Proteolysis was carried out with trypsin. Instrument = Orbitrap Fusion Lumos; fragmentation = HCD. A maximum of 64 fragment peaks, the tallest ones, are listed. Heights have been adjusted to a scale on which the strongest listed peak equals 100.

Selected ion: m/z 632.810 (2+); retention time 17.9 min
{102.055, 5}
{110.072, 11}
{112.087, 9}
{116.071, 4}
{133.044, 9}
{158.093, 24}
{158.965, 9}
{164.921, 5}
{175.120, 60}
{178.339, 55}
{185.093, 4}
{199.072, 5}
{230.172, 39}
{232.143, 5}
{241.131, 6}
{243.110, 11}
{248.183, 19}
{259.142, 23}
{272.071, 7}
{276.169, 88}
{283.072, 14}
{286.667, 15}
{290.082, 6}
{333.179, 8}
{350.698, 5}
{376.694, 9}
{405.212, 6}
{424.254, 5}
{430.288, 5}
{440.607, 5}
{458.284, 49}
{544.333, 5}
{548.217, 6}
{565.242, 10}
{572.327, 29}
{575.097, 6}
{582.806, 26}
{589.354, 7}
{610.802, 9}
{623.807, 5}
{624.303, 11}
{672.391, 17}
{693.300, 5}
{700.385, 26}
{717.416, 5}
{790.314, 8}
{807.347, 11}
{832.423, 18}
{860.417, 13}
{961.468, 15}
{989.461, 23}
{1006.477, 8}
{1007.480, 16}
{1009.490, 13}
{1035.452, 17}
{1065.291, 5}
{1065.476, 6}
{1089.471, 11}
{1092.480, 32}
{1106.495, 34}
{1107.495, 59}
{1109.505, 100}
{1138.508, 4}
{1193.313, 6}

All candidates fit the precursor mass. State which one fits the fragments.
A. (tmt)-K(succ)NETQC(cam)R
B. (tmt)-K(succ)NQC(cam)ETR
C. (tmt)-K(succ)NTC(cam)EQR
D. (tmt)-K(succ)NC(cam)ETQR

Answer B: (tmt)-K(succ)NQC(cam)ETR. b and y ions matched to peaks: 5 for A, 11 for B, 5 for C and 5 for D.

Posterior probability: 90%
Peak labels:
m/z 276.169: y2
m/z 175.120: y1
m/z 458.284: b1
m/z 230.172: cleaved tag
m/z 572.327: b2
m/z 700.385: b3
m/z 158.093: y1-NH3
m/z 259.142: y2-NH3
m/z 989.461: b5
m/z 832.423: a4
m/z 672.391: a3
m/z 961.468: a5
m/z 860.417: b4
m/z 807.347: y6
m/z 624.303: precursor-NH3²⁺
m/z 565.242: y4
m/z 112.087: imm(R-NH3)
m/z 133.044: imm(C(cam))
m/z 790.314: y6-NH3
m/z 405.212: y3
m/z 548.217: y4-NH3
m/z 693.300: y5
m/z 102.055: imm(E)
m/z 430.288: a1
m/z 623.807: precursor-H2O²⁺
m/z 544.333: a2